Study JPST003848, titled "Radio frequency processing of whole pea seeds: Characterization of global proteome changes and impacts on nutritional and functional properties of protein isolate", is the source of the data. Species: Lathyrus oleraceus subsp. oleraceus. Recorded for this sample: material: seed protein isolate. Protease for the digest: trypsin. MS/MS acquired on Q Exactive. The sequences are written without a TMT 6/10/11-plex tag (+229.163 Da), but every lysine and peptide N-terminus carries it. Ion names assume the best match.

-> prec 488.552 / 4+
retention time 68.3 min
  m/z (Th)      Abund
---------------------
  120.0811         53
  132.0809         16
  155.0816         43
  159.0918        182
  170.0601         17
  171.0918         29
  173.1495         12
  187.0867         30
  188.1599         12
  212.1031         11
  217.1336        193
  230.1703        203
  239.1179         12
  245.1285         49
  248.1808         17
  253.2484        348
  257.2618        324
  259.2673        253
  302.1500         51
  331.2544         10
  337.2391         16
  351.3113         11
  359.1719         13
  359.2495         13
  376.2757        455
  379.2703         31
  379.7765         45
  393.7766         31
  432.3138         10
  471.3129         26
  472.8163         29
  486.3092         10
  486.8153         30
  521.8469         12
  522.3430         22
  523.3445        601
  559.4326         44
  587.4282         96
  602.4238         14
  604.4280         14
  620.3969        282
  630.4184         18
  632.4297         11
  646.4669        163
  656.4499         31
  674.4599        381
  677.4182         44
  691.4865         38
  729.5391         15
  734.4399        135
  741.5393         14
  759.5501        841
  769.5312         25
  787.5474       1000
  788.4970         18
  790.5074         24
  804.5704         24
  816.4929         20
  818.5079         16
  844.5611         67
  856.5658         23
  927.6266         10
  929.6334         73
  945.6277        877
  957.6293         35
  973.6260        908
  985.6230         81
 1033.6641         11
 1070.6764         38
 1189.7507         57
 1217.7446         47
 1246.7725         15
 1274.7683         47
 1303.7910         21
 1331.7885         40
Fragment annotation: 120.0811 [immonium F]; 155.0816 [internal-GP]; 159.0918 [immonium W]; 212.1031 [internal-GGP]; 217.1336 [internal-PF-28]; 230.1703 [tag ion]; 245.1285 [internal-PF]; 302.1500 [internal-PFG]; 359.1719 [internal-PFGG]; 359.2495 [y_1-17]; 376.2757 [y_1]; 523.3445 [y_2]; 559.4326 [a_1]; 587.4282 [b_1]; 620.3969 [y_3]; 646.4669 [a_2]; 656.4499 [b_2-18]; 674.4599 [b_2]; 677.4182 [y_4]; 734.4399 [y_5]; 759.5501 [a_3]; 769.5312 [b_3-18]; 787.5474 [b_3]; 945.6277 [a_4]; 973.6260 [b_4]; 1070.6764 [b_5]; 1189.7507 [a_6]; 1217.7446 [b_6]; 1246.7725 [a_7]; 1274.7683 [b_7]; 1303.7910 [a_8]; 1331.7885 [b_8]
Sequence: KSLWPFGGPFK (secure)
Formula: C88[13C]12H150N17[15N]3O19
Theoretical neutral mass: 1950.1700 Da
Bonds covered: 10 of 10
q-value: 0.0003
Protein: p54 protein (p54, O49927)
Measured neutral mass: 1950.179 Da
Stretches of unproven order: none